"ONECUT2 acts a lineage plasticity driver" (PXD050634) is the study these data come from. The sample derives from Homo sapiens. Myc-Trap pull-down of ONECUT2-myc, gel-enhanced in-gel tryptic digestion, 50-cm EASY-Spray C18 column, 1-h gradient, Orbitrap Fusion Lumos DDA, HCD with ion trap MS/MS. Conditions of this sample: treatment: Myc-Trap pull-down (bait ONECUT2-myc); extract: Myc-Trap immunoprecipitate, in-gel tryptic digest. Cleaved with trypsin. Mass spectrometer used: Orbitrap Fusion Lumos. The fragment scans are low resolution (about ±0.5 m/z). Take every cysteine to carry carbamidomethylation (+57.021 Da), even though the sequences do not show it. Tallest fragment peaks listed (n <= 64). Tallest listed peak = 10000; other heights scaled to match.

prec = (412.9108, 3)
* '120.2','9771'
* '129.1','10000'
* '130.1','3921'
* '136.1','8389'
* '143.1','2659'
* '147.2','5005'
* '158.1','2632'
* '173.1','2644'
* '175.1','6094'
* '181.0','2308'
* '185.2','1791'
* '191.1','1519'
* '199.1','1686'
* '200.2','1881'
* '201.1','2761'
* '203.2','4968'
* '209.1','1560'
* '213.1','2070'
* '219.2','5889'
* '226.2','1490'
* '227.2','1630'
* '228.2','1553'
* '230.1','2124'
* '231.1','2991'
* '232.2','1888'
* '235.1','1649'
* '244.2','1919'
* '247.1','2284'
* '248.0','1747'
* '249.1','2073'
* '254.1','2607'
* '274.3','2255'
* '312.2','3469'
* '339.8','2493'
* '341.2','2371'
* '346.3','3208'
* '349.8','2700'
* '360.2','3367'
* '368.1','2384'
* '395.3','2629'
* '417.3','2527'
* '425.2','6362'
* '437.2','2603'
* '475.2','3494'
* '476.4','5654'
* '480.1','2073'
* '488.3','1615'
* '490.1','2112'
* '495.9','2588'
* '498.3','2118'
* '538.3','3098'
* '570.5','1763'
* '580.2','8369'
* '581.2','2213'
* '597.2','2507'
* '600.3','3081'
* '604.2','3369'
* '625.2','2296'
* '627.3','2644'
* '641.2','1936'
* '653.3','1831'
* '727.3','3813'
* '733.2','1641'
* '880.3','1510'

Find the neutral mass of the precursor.
1235.711 Da, from (m/z − 1.00728) × 3.

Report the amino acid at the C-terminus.
R, arginine.

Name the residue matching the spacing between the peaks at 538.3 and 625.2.
The step is 86.9; serine (S) has residue mass 87.0 and matches it.

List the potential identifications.
- KAANLNSIIHR - 99%

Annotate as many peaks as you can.
- 175.1: y(1)
- 312.2: y(2)
- 425.2: y(3)
- 213.1: y(3)^2
- 538.3: y(4)
- 625.2: y(5)
- 200.2: b(2)
- 136.1: b(3)^2
- 498.3: b(5)
- 254.1: b(3)-NH3
- 368.1: b(4)-NH3

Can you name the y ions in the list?
y1, y2, y3, y4 and y5.

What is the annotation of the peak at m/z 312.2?
m/z 312.2 is assigned as y(2), that is, the last 2 residues (HR), charge 1+.

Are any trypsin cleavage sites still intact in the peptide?
1, C-terminal to K1.

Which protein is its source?
Homeobox protein cut-like 1 (CUX1, P39880), residues 1480 to 1490.